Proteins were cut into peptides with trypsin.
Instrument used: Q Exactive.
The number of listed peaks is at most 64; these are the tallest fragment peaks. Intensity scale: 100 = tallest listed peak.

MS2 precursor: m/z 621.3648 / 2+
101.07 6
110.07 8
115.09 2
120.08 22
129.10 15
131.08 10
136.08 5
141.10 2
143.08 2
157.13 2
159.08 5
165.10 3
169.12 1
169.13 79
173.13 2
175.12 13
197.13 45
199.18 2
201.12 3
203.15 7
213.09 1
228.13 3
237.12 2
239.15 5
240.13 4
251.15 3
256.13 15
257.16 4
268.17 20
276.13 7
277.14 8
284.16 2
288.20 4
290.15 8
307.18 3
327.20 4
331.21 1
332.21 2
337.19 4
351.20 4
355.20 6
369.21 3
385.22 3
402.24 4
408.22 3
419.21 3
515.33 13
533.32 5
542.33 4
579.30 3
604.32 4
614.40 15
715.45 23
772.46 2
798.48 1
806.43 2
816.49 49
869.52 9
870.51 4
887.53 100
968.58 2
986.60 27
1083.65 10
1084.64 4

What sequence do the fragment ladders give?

Precursor record: m/z 621.3648 | charge 2+ | neutral mass 1240.715 Da.

From a start of water plus a proton (19.018), the y ions read from the C-terminal end:
y1 175.12: +156.10 = R
y2 288.20: +113.08 = L/I
y3 402.24: +114.04 = N
y4 515.33: +113.09 = L/I
y5 614.40: +99.07 = V
y6 715.45: +101.05 = T
y7 816.49: +101.04 = T
y8 887.53: +71.04 = A
y9 986.60: +99.07 = V
y10 1083.65: +97.05 = P
From the last y ion up to MH+: 158.07 = a gap (could be A + S, or G + T, in either order)

b series, read from the N-terminus, starting from a proton (1.007):
b2 159.08: +158.07 = a gap (could be A + S, or G + T, in either order)
b3 256.13: +97.05 = P
b4 355.20: +99.07 = V

Result: {158.07}PVATTVLNLR, incomplete where a mass is shown. L = Leu or Ile.

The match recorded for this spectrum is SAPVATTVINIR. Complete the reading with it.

158.07 Da is SA, whose residues add up to 158.069.
Whole peptide: calculated 1240.714 Da, measured 1240.715.

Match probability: 99%
Fragment ions: 175.12 y1, 288.20 y2, 402.24 y3, 515.33 y4, 614.40 y5, 715.45 y6, 816.49 y7, 887.53 y8, 986.60 y9, 1083.65 y10, 542.33 y10++, 159.08 b2, 256.13 b3, 355.20 b4, 385.22 y3-NH3, 798.48 y7-H2O, 869.52 y8-H2O, 870.51 y8-NH3, 968.58 y9-H2O, 533.32 y10-H2O++, 337.19 b4-H2O, 408.22 b5-H2O, 131.08 a2, 228.13 a3, 327.20 a4, 169.13 int PV-CO, 173.13 int TV-CO, 197.13 int PV, 201.12 int TV, 268.17 int APV, 369.21 int PVAT